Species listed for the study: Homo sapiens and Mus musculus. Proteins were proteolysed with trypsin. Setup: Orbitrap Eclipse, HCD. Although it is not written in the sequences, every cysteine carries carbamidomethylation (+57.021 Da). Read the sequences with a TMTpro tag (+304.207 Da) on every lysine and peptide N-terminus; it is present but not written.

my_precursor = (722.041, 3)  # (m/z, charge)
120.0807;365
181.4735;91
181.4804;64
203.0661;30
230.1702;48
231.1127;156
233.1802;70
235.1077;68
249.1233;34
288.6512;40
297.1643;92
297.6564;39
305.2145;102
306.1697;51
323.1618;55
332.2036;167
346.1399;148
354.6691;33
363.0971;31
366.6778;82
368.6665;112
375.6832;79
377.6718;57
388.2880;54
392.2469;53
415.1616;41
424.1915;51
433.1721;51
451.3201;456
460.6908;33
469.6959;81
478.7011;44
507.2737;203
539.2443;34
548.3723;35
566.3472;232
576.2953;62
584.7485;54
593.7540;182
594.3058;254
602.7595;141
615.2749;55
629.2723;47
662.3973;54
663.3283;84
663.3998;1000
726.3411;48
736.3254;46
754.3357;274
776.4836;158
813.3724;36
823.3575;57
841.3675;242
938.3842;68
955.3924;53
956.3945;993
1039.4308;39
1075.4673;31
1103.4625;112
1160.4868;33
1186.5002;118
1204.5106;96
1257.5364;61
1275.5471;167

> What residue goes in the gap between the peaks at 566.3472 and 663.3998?
Delta = 97.0526; match: proline (P) (residue mass 97.0528).

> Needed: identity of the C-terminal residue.
K (lysine).

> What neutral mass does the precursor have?
2163.101 Da. Working: subtract the proton mass 1.00728 from the m/z, then multiply by 3.

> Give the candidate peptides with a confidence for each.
{"SDSCSDFTAILPDK": "99%"}

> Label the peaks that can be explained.
120.0807: Imm-F
203.0661: int(DS)
231.1127: int(FT-H2O)
249.1233: int(FT)
305.2145: cleaved tag
332.2036: y3++
363.0971: int(DSC)
392.2469: b1+
451.3201: y1+
507.2737: b2+
566.3472: y2+
576.2953: b3-H2O+
594.3058: b3+
663.3998: y3+
726.3411: a4+
736.3254: b4-H2O+
754.3357: b4+
776.4836: y4+
813.3724: a5+
823.3575: b5-H2O+
841.3675: b5+
938.3842: b6-H2O+
956.3945: b6+
1075.4673: a7+
1103.4625: b7+
1186.5002: b8-H2O+
1204.5106: b8+
1257.5364: b9-H2O+
1275.5471: b9+

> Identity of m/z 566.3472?
The peak at m/z 566.3472 belongs to y2+, i.e. the last 2 residues (DK), charge 1+.

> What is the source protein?
Regulator of G-protein signaling 8 (RGS8, P57771, Homo sapiens), residues 24 to 37; it is shared, with other genes numbering 1.

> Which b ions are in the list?
b1, b2, b3, b4, b5, b6, b7, b8 and b9.